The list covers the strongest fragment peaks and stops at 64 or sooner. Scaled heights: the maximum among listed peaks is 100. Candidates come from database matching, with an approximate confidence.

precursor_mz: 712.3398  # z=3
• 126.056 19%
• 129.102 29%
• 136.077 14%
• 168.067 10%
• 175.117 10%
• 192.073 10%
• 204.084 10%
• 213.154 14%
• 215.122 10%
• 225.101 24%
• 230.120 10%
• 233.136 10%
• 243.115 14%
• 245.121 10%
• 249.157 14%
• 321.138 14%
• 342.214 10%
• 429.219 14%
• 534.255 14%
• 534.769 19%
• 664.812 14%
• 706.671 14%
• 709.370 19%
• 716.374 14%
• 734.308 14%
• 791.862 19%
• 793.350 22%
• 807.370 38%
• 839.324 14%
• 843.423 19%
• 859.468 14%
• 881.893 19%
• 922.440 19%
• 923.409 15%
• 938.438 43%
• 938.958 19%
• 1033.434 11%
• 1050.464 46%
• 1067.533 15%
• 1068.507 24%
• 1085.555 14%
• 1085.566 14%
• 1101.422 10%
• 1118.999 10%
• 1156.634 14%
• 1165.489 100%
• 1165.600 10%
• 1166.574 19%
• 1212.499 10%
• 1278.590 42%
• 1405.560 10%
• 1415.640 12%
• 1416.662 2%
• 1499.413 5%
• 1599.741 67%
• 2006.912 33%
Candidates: {"KMLYPSHLDQDC(+57.02)SSNIAR": "99%"}
Elemental formula: C89H143N27O30S2
Calculated monoisotopic mass: 2133.9936 Da
Matched intensity: 56%
Bonds covered: 10 of 17
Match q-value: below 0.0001
Residues the ladder does not order: P5-S6, Q10-D11, C12-A17
Matched peaks:
• 126.056 19% = ?
• 129.102 29% = ?
• 136.077 14% = Y immonium
• 168.067 10% = ?
• 175.117 10% = y1
• 192.073 10% = ?
• 204.084 10% = ?
• 213.154 14% = ?
• 215.122 10% = ?
• 225.101 24% = ?
• 230.120 10% = ?
• 233.136 10% = ?
• 243.115 14% = b2-NH3
• 245.121 10% = ?
• 249.157 14% = ?
• 321.138 14% = ?
• 342.214 10% = y3-NH3
• 429.219 14% = b7++
• 534.255 14% = ?
• 534.769 19% = b9-NH3++
• 664.812 14% = b11++
• 706.671 14% = parent-NH3+++
• 709.370 19% = ?
• 716.374 14% = ?
• 734.308 14% = ?
• 791.862 19% = y14-NH3++
• 793.350 22% = ?
• 807.370 38% = y7
• 839.324 14% = ?
• 843.423 19% = ?
• 859.468 14% = ?
• 881.893 19% = y15++
• 922.440 19% = ?
• 923.409 15% = ?
• 938.438 43% = y16++
• 938.958 19% = ?
• 1033.434 11% = y9-NH3
• 1050.464 46% = y9
• 1067.533 15% = b9-H2O
• 1068.507 24% = b9-NH3
• 1085.555 14% = b9
• 1085.566 14% = ?
• 1101.422 10% = ?
• 1118.999 10% = ?
• 1156.634 14% = ?
• 1165.489 100% = y10
• 1165.600 10% = ?
• 1166.574 19% = ?
• 1212.499 10% = ?
• 1278.590 42% = y11
• 1405.560 10% = ?
• 1415.640 12% = y12
• 1416.662 2% = ?
• 1499.413 5% = ?
• 1599.741 67% = y14
• 2006.912 33% = y17

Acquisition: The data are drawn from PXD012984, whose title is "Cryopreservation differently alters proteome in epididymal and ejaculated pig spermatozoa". The sample originates from Sus scrofa domesticus. Experimental condition: material: spermatozoa. Peptides were produced with trypsin as the protease. The data come from TripleTOF 5600.